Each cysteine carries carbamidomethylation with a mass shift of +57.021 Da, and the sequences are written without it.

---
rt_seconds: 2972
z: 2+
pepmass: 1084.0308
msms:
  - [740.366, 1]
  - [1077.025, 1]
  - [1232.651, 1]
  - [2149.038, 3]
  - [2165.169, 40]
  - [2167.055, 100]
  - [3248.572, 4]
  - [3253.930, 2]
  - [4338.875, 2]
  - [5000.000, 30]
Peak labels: 2167.055: p
Rank 1: ALSEKNEEWDLIEGYDKK - 0.60
Neutral mass: 2166.047 Da

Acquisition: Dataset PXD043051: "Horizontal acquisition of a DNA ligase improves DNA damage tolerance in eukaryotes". Organism of origin: Adineta vaga. Proteolysis: trypsin. The peptides were measured on timsTOF Pro.